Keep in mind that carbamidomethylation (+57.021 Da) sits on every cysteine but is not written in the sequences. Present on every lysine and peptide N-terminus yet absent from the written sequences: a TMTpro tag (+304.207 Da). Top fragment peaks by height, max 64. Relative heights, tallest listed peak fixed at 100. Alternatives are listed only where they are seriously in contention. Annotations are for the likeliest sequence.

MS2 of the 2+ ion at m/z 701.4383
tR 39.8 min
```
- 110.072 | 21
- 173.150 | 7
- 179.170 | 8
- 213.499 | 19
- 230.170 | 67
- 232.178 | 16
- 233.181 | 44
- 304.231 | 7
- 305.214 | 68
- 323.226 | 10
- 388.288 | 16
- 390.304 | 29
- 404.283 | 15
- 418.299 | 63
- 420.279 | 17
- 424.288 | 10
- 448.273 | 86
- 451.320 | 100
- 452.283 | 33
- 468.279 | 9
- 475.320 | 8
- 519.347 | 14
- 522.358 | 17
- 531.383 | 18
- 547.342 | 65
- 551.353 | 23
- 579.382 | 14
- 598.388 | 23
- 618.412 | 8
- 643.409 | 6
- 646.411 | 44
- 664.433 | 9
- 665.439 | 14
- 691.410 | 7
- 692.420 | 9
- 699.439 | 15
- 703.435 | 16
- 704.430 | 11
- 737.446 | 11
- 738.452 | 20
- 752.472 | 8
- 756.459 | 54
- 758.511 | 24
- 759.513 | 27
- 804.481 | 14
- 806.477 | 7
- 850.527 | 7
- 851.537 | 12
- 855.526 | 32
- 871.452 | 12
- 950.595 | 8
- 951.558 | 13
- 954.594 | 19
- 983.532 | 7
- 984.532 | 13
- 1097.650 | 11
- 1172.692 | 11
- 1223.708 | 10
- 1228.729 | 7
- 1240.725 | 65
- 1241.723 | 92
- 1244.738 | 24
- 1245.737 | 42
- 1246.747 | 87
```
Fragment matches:
- 305.214: tag ion
- 420.279: a1+
- 448.273: b1+
- 451.320: y1+
- 519.347: a2+
- 547.342: b2+
- 598.388: y2+
- 618.412: a3+
- 646.411: b3+
- 699.439: y3+
- 703.435: b4+
- 738.452: y4-H2O+
- 756.459: y4+
- 804.481: b5+
- 855.526: y5+
- 954.594: y6+
Match: E(+14.02)VVGTFK - 90%
Theoretical neutral mass: 1400.8524 Da
Intensity explained: 37%
Species: Homo sapiens
Precursor neutral mass: 1400.862 Da
Residues the ladder does not order: none

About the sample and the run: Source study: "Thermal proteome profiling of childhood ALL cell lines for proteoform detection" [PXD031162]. The sample analysed here came from Homo sapiens. Sample details: material: cells; health: childhood B cell precursor acute lymphoblastic leukemia; extract: soluble protein after heat treatment; fraction: 57. The digesting enzyme was trypsin. MS/MS on Q Exactive HF, fragmentation by HCD.